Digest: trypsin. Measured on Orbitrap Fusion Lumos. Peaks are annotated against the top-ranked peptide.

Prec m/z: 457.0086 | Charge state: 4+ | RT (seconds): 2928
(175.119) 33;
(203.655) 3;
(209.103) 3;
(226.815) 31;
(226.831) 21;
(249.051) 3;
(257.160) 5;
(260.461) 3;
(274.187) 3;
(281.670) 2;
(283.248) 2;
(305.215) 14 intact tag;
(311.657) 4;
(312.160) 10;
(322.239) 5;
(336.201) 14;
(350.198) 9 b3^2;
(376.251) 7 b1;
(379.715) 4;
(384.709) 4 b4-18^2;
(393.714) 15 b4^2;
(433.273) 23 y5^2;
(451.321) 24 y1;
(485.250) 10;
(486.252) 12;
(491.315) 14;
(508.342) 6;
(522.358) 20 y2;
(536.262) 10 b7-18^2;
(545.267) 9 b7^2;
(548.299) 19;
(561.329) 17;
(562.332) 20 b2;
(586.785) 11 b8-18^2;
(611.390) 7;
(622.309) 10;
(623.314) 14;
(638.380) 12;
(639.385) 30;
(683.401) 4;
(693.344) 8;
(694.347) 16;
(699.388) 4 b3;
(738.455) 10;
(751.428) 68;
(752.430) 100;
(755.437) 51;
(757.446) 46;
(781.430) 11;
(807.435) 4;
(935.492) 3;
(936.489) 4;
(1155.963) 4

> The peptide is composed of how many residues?
It has 11 residues.

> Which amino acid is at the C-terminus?
Lysine, K.

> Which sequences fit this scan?
(+304.21)-AWHSSSETIAK(+304.21) [99%]

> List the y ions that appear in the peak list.
y1, y2 and y5.

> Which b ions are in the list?
b1, b2, b3, b4 and b7.